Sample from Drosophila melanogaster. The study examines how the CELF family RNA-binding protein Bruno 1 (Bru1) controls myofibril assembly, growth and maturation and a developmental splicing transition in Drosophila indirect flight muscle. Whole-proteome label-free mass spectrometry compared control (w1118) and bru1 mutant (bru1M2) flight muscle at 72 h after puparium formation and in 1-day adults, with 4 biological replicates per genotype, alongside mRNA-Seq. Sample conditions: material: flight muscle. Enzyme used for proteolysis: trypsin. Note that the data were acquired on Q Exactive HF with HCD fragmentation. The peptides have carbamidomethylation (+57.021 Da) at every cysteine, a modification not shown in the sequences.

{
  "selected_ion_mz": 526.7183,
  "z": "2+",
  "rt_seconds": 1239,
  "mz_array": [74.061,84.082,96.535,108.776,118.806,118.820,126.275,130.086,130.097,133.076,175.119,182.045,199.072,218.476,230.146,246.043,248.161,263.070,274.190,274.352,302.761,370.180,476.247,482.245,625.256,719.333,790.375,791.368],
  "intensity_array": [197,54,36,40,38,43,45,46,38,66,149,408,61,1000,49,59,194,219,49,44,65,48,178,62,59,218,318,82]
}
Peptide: DM(+15.99)ANESVDR
Chance of being right: 99%
Modified residues: oxidation on M2
Cleavages seen: 4 of 8
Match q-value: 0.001
Species: Drosophila melanogaster
Neutral mass: 1051.422 Da
Annotated peaks: 790.38 is y7+, 263.07 is b2+, 719.33 is y6+, 476.25 is y4+, 175.12 is y1+, 199.07 is b2-CH4SO+